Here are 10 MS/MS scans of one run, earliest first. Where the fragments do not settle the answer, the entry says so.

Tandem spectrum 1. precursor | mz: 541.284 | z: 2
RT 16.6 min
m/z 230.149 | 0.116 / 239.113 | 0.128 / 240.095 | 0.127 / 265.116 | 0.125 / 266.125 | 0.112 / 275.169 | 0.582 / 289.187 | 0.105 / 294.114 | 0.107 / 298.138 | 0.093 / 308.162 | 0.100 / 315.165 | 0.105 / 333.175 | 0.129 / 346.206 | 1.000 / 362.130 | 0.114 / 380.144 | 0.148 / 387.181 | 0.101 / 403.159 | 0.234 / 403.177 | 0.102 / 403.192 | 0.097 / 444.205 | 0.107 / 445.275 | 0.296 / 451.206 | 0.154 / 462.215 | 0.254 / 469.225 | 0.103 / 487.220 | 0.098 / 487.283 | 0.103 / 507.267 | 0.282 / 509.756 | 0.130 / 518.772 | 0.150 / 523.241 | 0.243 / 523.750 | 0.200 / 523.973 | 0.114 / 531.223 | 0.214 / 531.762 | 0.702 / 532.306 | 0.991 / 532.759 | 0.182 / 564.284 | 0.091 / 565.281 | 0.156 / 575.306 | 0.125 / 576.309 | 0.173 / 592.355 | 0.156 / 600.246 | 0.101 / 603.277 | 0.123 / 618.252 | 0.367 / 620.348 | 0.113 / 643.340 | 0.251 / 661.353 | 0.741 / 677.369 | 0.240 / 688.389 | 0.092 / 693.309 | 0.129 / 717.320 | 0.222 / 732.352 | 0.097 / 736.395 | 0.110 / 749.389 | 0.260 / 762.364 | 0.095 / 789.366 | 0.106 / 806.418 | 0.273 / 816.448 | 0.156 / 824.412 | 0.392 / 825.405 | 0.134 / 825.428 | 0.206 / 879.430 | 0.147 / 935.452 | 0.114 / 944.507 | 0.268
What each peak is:
  333.175 y2
  462.215 y3
  575.306 y4
  688.389 y5
  816.448 y6
  944.507 y7
  266.125 b2
  507.267 b4
  620.348 b5
  749.389 b6
  935.452 b7
  315.165 y2-H2O
  444.205 y3-H2O
  592.355 a5
Putative peptide: HQQLLEE(+57.02)K
Est. probability: 75%

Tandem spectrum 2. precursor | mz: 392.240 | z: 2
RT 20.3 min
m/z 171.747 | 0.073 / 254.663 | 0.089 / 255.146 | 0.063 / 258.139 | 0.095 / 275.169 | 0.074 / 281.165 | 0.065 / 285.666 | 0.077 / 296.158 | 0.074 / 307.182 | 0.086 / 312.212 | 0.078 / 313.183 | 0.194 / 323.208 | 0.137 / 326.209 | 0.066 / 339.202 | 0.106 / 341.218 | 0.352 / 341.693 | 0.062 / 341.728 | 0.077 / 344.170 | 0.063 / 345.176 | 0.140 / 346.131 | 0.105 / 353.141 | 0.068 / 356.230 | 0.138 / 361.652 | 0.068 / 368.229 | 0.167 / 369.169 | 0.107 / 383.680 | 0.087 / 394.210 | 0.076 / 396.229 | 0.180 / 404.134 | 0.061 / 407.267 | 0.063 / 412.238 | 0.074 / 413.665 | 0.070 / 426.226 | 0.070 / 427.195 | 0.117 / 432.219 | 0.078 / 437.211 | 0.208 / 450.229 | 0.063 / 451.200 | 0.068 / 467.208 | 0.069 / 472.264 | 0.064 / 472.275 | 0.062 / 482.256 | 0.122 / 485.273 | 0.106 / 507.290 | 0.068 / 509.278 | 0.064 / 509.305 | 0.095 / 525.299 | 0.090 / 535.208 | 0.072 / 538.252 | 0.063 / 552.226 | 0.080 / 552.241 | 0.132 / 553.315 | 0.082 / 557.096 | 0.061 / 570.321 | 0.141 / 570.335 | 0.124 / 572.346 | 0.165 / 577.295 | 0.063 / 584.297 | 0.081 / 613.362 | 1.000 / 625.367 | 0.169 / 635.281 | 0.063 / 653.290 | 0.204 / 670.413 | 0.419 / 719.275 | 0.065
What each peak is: none
Putative peptide: unassigned

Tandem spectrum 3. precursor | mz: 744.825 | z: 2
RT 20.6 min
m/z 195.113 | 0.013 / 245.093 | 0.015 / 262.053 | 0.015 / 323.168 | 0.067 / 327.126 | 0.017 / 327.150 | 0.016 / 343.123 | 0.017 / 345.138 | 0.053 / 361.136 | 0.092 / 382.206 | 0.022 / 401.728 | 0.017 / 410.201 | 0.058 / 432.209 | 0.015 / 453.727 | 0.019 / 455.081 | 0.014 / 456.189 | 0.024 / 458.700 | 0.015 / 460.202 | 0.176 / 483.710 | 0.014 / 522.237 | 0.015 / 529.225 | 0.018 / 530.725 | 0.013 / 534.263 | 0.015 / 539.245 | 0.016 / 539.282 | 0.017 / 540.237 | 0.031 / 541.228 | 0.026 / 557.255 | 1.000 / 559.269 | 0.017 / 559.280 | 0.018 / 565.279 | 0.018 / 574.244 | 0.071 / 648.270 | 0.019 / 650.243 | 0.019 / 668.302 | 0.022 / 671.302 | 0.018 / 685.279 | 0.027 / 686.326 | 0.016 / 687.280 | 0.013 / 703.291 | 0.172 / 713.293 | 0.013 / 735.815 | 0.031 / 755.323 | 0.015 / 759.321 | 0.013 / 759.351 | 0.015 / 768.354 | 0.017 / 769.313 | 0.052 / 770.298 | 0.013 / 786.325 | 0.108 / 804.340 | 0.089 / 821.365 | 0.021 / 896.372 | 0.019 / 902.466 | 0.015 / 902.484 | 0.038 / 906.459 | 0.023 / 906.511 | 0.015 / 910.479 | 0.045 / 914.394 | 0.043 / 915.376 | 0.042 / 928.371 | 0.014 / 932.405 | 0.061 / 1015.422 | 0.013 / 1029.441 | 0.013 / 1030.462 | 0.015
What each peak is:
  557.255 y5
  361.136 b3
  460.202 b4
  574.244 b5
  703.291 b6
  804.340 b7
  932.405 b8
  1029.441 b9
  345.138 y3-H2O
  539.245 y5-H2O
  540.237 y5-NH3
  768.354 y7-H2O
  343.123 b3-H2O
  685.279 b6-H2O
  786.325 b7-H2O
  914.394 b8-H2O
  915.376 b8-NH3
  432.209 a4
  735.815 parent-H2O(2+)
  195.113 internal PP
  410.201 internal PPQS
Putative peptide: (+57.02)-TSDVNETQPPQSE
Est. probability: 60%
Competing matches: TSD(+57.02)VNETQPPQSE (10%)

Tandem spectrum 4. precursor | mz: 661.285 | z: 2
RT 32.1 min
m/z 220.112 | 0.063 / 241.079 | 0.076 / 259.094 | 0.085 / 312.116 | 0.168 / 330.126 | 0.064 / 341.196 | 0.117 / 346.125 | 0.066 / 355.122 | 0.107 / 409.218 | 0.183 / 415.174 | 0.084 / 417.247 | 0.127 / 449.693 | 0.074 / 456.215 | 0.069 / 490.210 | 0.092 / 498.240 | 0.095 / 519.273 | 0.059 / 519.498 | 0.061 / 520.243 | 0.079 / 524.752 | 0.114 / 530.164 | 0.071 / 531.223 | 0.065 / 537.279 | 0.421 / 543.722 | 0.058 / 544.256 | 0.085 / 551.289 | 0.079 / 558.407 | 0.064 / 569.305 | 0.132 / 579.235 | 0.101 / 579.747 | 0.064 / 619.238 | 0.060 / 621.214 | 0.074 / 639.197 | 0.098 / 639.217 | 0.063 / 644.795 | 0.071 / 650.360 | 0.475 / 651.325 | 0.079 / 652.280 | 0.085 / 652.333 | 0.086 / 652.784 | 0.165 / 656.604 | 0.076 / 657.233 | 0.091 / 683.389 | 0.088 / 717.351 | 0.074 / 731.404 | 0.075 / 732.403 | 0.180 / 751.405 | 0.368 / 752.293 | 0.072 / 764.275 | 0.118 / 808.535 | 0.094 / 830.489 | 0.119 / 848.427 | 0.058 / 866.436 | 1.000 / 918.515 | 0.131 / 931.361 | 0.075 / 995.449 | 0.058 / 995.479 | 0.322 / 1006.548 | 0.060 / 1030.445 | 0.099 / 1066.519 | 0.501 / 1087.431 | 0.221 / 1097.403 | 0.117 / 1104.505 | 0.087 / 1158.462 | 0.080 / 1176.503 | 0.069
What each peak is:
  931.361 y7
  1030.445 y8
  520.243 b4
  1087.431 b8-NH3
  543.722 b8-H2O(2+)
  1158.462 b9-NH3
  579.235 b9-H2O(2+)
  579.747 b9-NH3(2+)
  652.280 parent-H2O(2+)
  652.784 parent-NH3(2+)
Putative peptide: QYVETHWC(+57.02)AQ
Est. probability: 50%

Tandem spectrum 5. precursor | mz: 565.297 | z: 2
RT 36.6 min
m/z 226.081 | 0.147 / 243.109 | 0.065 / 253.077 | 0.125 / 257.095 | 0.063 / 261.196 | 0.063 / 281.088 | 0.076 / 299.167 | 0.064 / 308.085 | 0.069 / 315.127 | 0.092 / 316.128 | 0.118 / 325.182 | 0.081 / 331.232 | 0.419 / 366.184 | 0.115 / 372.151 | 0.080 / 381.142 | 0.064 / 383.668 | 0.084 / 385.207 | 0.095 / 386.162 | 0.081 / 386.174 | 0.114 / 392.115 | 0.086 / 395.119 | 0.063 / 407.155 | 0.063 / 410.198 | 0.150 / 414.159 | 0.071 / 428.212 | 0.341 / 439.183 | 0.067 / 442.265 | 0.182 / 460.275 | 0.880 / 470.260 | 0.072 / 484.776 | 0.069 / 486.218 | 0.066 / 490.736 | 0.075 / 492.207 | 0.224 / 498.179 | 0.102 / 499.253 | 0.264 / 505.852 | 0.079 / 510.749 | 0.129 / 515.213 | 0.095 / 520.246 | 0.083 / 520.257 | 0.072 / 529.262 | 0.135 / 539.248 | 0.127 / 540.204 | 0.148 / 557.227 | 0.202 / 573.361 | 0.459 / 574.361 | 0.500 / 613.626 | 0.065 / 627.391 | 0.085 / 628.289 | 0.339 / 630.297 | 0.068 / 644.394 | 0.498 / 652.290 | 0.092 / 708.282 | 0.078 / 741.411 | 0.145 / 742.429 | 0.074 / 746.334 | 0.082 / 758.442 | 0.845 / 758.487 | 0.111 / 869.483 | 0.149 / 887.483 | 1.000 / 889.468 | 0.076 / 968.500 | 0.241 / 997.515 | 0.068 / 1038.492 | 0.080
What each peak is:
  331.232 y3
  460.275 y4
  573.361 y5
  644.394 y6
  758.442 y7
  887.483 y8
  243.109 b2
  372.151 b3
  557.227 b5
  442.265 y4-H2O
  741.411 y7-NH3
  869.483 y8-H2O
  226.081 b2-NH3
  540.204 b5-NH3
  315.127 internal AEN
  385.207 internal AIEA
  428.212 internal ENAI
Putative peptide: (+57.02)-NAENAIEALK
Est. probability: 65%

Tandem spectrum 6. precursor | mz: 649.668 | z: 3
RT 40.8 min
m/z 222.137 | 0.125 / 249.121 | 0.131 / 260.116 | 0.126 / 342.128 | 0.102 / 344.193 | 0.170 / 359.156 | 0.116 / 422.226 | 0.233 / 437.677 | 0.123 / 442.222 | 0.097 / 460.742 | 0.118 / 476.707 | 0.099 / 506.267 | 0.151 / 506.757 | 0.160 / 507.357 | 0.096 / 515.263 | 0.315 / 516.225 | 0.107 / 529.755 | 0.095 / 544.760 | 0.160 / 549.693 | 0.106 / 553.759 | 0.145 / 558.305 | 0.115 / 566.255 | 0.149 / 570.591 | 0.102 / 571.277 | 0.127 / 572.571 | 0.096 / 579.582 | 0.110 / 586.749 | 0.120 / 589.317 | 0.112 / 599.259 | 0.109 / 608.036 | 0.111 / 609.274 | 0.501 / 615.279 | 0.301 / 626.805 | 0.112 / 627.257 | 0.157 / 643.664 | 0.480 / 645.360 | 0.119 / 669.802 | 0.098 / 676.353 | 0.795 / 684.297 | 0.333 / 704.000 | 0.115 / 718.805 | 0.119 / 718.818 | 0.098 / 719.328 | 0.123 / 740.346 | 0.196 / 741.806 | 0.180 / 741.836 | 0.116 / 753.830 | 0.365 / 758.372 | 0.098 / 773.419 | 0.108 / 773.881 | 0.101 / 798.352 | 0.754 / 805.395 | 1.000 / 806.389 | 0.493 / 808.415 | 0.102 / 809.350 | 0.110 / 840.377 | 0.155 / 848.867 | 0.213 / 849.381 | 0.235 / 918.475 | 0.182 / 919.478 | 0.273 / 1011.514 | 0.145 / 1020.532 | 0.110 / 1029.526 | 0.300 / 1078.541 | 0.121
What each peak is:
  589.317 y5
  676.353 y6
  805.395 y7
  918.475 y8
  758.372 b6
  1029.526 b9
  515.263 b9(2+)
  740.346 b6-H2O
  1011.514 b9-H2O
  506.267 b9-H2O(2+)
  506.757 b9-NH3(2+)
  643.664 parent-H2O(3+)
Putative peptide: (+57.02)-KKVDDDLGTIESLEEAK
Est. probability: 10%
Competing matches: KKVDDD(+57.02)LGTIESLEEAK (5%); KKVD(+57.02)DDLGTIESLEEAK (5%); KKVDD(+57.02)DLGTIESLEEAK (5%)

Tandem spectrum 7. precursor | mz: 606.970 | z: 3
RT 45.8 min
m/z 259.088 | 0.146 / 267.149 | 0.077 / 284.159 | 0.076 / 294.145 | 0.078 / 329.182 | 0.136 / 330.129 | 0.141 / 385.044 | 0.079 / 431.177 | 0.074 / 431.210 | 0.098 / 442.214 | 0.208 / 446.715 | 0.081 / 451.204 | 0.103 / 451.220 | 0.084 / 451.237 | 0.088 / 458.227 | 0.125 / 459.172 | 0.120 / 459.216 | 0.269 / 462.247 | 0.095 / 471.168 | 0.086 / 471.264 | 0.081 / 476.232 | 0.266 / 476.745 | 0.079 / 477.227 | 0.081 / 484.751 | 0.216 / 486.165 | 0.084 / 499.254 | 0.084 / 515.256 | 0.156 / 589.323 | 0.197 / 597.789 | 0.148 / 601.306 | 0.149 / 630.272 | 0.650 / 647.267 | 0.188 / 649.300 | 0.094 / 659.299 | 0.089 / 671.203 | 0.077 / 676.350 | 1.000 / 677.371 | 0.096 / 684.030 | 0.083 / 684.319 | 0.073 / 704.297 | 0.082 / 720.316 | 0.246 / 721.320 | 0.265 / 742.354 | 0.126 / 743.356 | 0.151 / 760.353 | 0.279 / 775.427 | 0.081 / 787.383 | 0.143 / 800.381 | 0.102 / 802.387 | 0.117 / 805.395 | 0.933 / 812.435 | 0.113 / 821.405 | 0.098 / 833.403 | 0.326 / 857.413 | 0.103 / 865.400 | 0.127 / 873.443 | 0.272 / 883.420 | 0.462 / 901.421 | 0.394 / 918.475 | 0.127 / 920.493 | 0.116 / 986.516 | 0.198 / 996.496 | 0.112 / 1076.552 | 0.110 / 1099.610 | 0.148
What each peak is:
  476.232 y4
  589.323 y5
  676.350 y6
  805.395 y7
  918.475 y8
  1076.552 y10
  630.272 b5
  743.356 b6
  800.381 b7
  901.421 b8
  451.220 b8(2+)
  329.182 y3-H2O
  458.227 y4-H2O
  459.216 y4-NH3
  787.383 y7-H2O
  451.237 y8-NH3(2+)
  883.420 b8-H2O
  442.214 b8-H2O(2+)
  996.496 b9-H2O
  499.254 b9-NH3(2+)
  601.306 parent-NH3(3+)
  330.129 internal VDD
  431.210 internal TIES
  459.172 internal DDDL
Putative peptide: (+57.02)-KVDDDLGTIESLEEAK
Est. probability: 35%
Competing matches: KVD(+57.02)DDLGTIESLEEAK (10%); KVDD(+57.02)DLGTIESLEEAK (10%); KVDDD(+57.02)LGTIESLEEAK (10%)

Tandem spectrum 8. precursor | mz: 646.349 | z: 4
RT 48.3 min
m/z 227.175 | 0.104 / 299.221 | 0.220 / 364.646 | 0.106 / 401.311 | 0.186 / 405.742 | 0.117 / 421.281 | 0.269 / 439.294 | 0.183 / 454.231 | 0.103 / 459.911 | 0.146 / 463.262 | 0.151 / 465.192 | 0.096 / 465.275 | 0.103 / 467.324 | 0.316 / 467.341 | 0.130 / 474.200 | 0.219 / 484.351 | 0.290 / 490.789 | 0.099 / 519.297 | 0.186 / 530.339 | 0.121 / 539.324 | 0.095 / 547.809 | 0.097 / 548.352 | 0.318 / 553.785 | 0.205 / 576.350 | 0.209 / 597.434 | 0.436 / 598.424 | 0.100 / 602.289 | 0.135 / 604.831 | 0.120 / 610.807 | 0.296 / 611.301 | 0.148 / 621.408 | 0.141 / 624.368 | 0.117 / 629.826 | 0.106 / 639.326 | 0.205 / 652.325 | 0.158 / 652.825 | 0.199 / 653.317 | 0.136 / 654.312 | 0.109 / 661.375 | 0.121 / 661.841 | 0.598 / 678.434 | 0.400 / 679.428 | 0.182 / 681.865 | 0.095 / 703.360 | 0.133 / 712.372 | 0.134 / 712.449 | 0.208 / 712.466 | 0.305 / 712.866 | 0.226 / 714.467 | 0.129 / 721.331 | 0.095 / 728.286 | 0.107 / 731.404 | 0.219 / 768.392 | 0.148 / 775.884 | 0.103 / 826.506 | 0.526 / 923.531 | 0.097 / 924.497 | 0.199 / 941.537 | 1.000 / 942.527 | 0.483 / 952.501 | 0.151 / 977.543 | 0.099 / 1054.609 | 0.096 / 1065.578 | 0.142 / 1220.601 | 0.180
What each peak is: none
Putative peptide: no confident match

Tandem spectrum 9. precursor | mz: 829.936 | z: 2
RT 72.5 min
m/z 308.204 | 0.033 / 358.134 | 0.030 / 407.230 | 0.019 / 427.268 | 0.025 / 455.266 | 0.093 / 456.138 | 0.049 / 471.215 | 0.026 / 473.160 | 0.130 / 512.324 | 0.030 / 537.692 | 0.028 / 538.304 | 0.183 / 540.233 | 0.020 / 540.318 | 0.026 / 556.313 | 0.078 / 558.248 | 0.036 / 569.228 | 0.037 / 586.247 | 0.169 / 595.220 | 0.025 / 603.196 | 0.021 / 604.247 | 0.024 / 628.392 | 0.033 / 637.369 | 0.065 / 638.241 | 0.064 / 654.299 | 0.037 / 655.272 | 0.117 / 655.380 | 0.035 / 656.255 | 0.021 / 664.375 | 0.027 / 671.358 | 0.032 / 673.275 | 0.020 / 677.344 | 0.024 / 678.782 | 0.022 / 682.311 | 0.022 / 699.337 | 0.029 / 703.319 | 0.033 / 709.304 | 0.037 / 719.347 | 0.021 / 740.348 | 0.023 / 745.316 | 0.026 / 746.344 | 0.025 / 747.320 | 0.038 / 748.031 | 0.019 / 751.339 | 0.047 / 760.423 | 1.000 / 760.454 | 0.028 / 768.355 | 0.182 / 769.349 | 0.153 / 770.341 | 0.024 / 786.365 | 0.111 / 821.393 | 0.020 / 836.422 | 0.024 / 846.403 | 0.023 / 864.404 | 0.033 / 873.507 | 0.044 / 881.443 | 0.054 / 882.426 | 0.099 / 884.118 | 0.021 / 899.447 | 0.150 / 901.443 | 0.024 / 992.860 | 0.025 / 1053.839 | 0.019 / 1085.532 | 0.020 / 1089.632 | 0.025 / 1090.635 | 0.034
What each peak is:
  760.423 y7
  873.507 y8
  358.134 b3
  473.160 b4
  586.247 b5
  673.275 b6
  786.365 b7
  899.447 b8
  456.138 b4-NH3
  569.228 b5-NH3
  655.272 b6-H2O
  656.255 b6-NH3
  768.355 b7-H2O
  769.349 b7-NH3
  881.443 b8-H2O
  882.426 b8-NH3
  558.248 a5
  455.266 internal PPLF
  556.313 internal PPLFT
  655.380 internal PPLFTV
Putative peptide: NNEDISIIPPLFTVS
Est. probability: 90%

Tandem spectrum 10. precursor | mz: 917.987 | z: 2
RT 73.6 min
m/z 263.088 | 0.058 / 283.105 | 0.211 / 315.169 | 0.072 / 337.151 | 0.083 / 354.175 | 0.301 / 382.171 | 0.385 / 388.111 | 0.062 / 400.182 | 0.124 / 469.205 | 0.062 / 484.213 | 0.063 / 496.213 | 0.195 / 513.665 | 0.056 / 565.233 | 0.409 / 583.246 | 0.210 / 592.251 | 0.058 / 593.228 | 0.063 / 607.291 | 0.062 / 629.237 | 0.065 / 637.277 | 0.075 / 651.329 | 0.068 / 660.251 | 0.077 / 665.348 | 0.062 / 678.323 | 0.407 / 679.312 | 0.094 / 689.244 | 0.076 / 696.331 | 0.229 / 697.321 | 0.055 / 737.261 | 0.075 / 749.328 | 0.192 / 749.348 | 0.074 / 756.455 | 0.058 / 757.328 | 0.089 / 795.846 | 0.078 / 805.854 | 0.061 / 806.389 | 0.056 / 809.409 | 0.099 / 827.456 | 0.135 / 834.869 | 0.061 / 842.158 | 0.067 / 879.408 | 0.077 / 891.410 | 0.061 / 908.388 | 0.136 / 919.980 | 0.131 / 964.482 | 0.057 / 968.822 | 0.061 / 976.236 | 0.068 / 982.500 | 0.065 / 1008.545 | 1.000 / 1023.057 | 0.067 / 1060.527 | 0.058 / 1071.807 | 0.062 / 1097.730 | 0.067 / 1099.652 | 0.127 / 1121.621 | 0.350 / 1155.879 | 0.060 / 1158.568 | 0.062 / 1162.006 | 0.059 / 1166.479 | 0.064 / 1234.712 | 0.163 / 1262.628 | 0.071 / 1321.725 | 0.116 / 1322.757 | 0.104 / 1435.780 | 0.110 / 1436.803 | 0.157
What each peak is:
  665.348 y5
  1008.545 y8
  1121.621 y9
  1234.712 y10
  1435.780 y12
  400.182 b3
  283.105 b2-H2O
  382.171 b3-H2O
  496.213 b4-H2O
  583.246 b5-H2O
  696.331 b6-H2O
  809.409 b7-H2O
  749.348 internal PVFEEF
Putative peptide: E(+57.02)NVNSLLPVFEEFLK
Est. probability: 25%
Competing matches: (+57.02)-ENVNSLLPVFEEFLK (5%)

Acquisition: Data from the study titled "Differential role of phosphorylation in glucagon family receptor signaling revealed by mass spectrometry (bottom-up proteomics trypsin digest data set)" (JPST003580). The biological material was derived from Homo sapiens. Recorded for this sample: strain: FreeStyle 293-F; material: cells; treatment: glucagon (1-29); dose: 1 µM; time: 10 min. enzyme=trypsin.